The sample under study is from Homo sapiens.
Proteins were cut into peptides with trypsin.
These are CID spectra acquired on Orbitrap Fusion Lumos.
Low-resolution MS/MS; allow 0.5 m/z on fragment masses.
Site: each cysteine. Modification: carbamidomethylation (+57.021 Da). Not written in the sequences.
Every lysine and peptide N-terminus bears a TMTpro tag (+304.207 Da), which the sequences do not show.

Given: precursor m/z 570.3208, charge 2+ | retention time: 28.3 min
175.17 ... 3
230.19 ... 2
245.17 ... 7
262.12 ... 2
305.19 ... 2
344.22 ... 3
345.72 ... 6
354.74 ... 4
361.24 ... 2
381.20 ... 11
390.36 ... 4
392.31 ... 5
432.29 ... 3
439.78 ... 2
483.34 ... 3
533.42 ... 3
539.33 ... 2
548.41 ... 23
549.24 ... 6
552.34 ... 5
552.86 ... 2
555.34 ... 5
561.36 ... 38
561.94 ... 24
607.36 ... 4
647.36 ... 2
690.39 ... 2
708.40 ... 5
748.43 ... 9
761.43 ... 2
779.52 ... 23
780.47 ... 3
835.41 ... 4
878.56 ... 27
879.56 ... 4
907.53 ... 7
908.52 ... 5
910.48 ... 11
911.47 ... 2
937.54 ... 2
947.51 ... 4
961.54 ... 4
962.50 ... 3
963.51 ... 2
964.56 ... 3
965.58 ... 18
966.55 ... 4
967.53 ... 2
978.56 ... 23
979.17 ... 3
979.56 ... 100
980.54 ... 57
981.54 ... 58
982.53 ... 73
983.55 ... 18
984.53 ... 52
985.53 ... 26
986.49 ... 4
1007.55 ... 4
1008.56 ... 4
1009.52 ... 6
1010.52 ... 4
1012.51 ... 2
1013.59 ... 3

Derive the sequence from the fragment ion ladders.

With a charge of 2+, the precursor at m/z 570.3208 amounts to 1138.627 Da as a neutral molecule.

y ladder as read from the C-terminus, with water plus a proton (19.018) as the base:
y1 175.17: +156.15 = R
y2 262.12: +86.95 = S
y3 361.24: +99.12 = V
y4 432.29: +71.05 = A
y5 533.42: +101.13 = T
y6 647.36: +113.94 = N
y7 748.43: +101.07 = T
Between the last y ion and the whole peptide (MH+): 391.20 = S with the terminal +304.21

b-ion series, N-terminus onward, starting at 1.007 (a proton):
b1 392.31: +391.30 = S with the terminal +304.21
b3 607.36: +215.05 = a gap (could be N + T, or Q + S, in either order)
b4 708.40: +101.04 = T
b5 779.52: +71.12 = A
b6 878.56: +99.04 = V
b7 965.58: +87.02 = S
Interval from the last b ion to the full peptide (MH+ less H2O): 156.04 = R

With a calculated mass of 1138.627 Da, STNTAVSR is the matched peptide.

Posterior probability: 99%
Peak annotations: y1+ = 175.17, y2-NH3+ = 245.17, y2+ = 262.12, y3-NH3+ = 344.22, y3+ = 361.24, b1+ = 392.31, y4+ = 432.29, y5+ = 533.42, p-H2O++ = 561.36, b3+ = 607.36, y6+ = 647.36, b4-H2O+ = 690.39, b4+ = 708.40, y7+ = 748.43, b5-H2O+ = 761.43, b5+ = 779.52, b5+ 13C = 780.47, b6+ = 878.56, b6+ 13C = 879.56, b7-H2O+ = 947.51, b7+ = 965.58, b7+ 13C = 966.55